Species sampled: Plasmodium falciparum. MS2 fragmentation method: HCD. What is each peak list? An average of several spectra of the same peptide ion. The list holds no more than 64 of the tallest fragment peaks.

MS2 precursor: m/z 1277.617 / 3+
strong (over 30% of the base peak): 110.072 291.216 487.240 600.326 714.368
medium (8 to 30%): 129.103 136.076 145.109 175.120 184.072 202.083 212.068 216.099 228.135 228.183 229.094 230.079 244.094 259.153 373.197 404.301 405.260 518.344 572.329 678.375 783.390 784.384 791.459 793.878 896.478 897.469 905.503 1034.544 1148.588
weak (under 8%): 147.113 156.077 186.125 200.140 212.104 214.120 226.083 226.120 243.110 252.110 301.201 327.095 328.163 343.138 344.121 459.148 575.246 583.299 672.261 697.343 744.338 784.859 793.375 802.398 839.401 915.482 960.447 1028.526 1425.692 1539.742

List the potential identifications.
(+144.10)-NNNINSINDDNNVIITNQHNNYNENLC(+57.02)NIK(+144.10) (0.99)

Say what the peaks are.
110.072: imm. H; 136.076: imm. Y; 145.109: intact tag; 184.072: internal-NS-H2O; 186.125: internal-NV-CO; 200.140: internal-NI-CO; 202.083: internal-NS; 214.120: internal-NV; 216.099: internal-TN; 226.083: internal-NE-H2O; 228.135: internal-NI; 229.094: internal-NN; 230.079: internal-ND; 243.110: internal-NQ; 244.094: internal-NE; 252.110: internal-HN; 259.153: b1; 291.216: y1; 328.163: internal-NNV; 344.121: internal-DNN; 373.197: b2; 404.301: y2; 459.148: internal-NDDN; 487.240: b3; 518.344: y3; 572.329: a4; 583.299: b4-NH3; 600.326: b4; 678.375: y4; 697.343: b5-NH3; 714.368: b5; 783.390: b6-H2O; 784.384: b6-H2O isotope; 791.459: y5; 896.478: b7-H2O; 897.469: b7-H2O isotope; 905.503: y6; 1028.526: b8; 1034.544: y7; 1148.588: y8; 1425.692: y10; 1539.742: y11

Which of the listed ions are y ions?
y1, y2, y3, y4, y5, y6, y7, y8, y10 and y11.

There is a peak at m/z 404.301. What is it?
The ion y2 accounts for m/z 404.301: the last 2 residues (IK), charge 1+.

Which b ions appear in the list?
b1, b2, b3, b4, b5 and b8.